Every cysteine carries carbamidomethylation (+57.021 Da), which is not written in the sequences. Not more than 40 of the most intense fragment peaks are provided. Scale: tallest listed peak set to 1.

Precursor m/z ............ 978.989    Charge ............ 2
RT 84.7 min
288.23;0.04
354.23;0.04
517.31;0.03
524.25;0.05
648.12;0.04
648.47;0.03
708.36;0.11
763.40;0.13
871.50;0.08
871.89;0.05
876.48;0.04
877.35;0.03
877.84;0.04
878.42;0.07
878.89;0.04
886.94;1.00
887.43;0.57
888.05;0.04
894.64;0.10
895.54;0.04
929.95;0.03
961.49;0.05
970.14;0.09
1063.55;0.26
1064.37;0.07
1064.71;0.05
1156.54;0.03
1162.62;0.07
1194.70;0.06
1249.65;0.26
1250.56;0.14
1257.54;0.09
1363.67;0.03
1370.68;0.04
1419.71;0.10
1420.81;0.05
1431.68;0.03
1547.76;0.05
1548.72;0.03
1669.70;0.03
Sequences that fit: {"IAPQQGISVSNVDMNDLR": "99%"}
Calculated monoisotopic mass: 1955.9735 Da
Intensity explained: 67%
Organism: Prymnesium parvum
Ions assigned:
- y2, 288.23
- y4, 517.31
- y5, 648.47
- y6, 763.40
- y9, 1063.55
- y10, 1162.62
- y11, 1249.65
- y13, 1419.71
- y14, 1547.76
- y16²⁺, 886.94
- b7, 708.36
- b9, 894.64
- b12, 1194.70
- b16, 1669.70
- b9-H2O, 876.48
- precursor-H2O²⁺, 970.14
- b9-H2O+i, 877.35
- b9+i, 895.54
- y9+i, 1064.37
- y11+i, 1250.56
- y13+i, 1420.81
- y14+i, 1548.72

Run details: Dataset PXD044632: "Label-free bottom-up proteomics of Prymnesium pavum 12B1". Sample species: Prymnesium parvum. Recorded for this sample: strain: 12B1; material: lyophilized cell pellet; extract: tryptic peptides (urea/SDS lysate). Proteolysis: trypsin. Acquired on Orbitrap Fusion with CID. Low-resolution MS/MS; allow 0.5 m/z on fragment masses.